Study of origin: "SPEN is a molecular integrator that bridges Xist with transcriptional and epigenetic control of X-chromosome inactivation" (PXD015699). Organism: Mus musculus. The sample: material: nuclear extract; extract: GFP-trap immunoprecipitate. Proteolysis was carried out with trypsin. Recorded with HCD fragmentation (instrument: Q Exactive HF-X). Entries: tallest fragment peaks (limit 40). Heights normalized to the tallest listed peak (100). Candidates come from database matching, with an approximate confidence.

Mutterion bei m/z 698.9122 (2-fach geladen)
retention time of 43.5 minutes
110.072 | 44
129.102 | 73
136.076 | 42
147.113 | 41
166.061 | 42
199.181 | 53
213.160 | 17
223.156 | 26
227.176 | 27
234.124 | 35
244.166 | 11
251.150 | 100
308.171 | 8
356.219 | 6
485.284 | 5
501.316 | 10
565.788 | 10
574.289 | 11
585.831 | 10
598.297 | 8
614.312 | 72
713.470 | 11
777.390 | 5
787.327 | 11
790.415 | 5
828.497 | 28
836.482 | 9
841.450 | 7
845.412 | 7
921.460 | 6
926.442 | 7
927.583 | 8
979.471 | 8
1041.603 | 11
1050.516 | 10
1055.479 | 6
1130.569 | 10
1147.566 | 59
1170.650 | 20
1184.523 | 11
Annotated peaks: 129.102 (y1-H2O); 199.181 (a2); 147.113 (y1); 828.497 (y7); 227.176 (b2); 1170.650 (y10); 244.166 (y2); 1041.603 (y9); 713.470 (y6); 585.831 (y10^2); 501.316 (y4); 356.219 (b3)
Rank 1: IIENVDVITRPK (firm)
Modified residues: none
Theoretical neutral mass: 1395.8086 Da
Error: +0.9 ppm
Explained intensity: 34%
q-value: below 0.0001
Source protein: Actin-related protein 8 (Actr8, Q8R2S9)
Organism: Mus musculus